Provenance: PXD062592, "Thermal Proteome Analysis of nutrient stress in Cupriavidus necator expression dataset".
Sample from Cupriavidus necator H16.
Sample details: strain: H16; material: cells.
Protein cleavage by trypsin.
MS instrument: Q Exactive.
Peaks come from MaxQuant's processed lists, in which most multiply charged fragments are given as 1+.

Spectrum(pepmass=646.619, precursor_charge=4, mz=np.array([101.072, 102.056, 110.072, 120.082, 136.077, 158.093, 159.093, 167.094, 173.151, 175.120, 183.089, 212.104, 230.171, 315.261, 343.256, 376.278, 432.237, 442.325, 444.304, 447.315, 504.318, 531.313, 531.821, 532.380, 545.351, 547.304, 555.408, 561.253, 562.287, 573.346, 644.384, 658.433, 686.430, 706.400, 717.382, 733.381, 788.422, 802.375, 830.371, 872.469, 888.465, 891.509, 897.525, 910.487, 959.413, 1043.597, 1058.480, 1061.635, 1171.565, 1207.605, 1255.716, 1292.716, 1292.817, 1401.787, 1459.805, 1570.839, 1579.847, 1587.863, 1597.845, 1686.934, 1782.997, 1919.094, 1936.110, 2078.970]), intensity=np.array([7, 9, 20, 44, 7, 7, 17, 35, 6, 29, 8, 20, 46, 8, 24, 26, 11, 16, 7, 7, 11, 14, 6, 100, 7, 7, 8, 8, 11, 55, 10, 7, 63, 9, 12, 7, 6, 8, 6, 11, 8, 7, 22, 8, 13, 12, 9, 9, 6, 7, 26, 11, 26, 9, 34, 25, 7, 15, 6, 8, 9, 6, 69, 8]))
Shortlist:
- (tmt)-ITELPNVQGFH(cam)GIFPDK(tmt)R (0.75)
Neutral mass: 2582.447 Da
Peak identities: 175.120 y_1+, 532.380 y_2+, 1061.635 y_7+, 1255.716 y_8+, 1459.805 y_10+, 1587.863 y_11+, 1686.934 y_12+, 343.256 b_1+, 444.304 b_2+, 573.346 b_3+, 686.430 b_4+, 897.525 b_6+, 1579.847 b_12+, 158.093 y_1-NH3+, 1570.839 y_11-NH3+, 315.261 a_1+, 545.351 a_3+, 658.433 a_4+, 212.104 internal PN, 101.072 imm Q, 102.056 imm E, 110.072 imm H, 120.082 imm F, 230.171 cleaved tag